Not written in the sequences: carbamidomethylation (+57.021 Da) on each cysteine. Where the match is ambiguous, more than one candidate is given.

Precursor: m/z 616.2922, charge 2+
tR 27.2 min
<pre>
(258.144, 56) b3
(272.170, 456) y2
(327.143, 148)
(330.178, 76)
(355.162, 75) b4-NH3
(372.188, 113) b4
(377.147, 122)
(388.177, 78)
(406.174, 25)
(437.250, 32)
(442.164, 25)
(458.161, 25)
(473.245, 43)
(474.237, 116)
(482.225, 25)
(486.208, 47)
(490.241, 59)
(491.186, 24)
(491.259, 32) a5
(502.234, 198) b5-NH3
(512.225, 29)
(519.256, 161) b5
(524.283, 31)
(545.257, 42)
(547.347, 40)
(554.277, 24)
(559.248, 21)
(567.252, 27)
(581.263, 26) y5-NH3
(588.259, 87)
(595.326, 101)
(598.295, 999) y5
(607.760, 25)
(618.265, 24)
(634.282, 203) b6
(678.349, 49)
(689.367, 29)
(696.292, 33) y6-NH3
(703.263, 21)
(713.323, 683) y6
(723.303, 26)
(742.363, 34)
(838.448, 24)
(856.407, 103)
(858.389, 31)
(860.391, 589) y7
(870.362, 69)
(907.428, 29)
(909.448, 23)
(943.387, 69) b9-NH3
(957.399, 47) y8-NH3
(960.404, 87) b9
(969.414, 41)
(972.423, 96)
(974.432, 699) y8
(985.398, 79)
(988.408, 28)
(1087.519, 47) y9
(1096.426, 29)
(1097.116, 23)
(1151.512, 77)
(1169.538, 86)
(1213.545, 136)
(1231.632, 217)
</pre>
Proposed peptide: SGINFDPNDPR
Confidence: 99%
Competing matches: none in contention
Mods: none
Molecular formula: C52H78N16O19
Theoretical neutral mass: 1230.5629 Da
Precursor mass error: +5.6 ppm
Bonds covered: 6 of 10
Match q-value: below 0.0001
Neutral mass: 1230.570 Da
Order not shown by the fragments: S1-G2, P7-D9, P10-R11
Likely also present: FNDNM(+15.99)ASYVR, charge 2, m/z 616.77; its peaks: b3 377.147, y3 437.250, b4 491.186, y4 524.283

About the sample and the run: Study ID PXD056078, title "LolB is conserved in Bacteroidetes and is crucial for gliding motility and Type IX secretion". Organism of origin: Flavobacterium johnsoniae. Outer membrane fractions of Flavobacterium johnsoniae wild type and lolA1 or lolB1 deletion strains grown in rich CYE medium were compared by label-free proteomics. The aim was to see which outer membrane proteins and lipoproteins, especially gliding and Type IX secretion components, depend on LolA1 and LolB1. Digestion was done with trypsin. The mass spectrometer was timsTOF Pro.